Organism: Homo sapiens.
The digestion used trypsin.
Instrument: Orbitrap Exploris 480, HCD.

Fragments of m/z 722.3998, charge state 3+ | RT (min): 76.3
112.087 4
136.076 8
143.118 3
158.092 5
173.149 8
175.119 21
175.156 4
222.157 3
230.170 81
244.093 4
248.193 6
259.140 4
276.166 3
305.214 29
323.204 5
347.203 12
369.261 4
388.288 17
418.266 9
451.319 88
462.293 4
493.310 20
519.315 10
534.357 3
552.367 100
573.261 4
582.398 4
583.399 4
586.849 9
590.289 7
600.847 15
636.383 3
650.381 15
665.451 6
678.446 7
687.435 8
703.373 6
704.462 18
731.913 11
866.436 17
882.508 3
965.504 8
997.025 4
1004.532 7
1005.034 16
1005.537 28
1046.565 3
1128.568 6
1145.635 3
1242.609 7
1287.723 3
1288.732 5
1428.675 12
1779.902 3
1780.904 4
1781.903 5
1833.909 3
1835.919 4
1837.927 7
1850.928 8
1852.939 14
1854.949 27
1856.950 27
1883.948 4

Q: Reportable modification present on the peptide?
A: Yes, this peptide carries a TMTpro tag on the N-terminus and a TMTpro tag on K1.

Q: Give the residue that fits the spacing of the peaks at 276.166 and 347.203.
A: Subtraction gives 71.037, which matches the residue mass of alanine (A) (71.037).

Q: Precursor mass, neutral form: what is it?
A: 2164.178 Da, the result of (m/z minus 1.00728) times 3.

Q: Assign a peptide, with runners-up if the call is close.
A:
- (+304.21)-K(+304.21)GENYVYINEATR (0.99)

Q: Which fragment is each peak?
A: 305.214 (intact tag); 175.119 (y1); 866.436 (y7); 600.847 (b5^2+); 650.381 (b6^2+); 347.203 (y3); 1428.675 (y12); 731.913 (b7^2+); 519.315 (b4^2+); 136.076 (imm Y); 965.504 (y8); 590.289 (y5); 1242.609 (y10); 703.373 (y6); 1128.568 (y9); 158.092 (y1-17); 573.261 (y5-17); 112.087 (imm R-17); 369.261 (b1^2+); 259.140 (y2-17); 462.293 (b3^2+); 276.166 (y2)

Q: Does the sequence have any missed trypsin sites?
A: The sequence shows 1: after K1.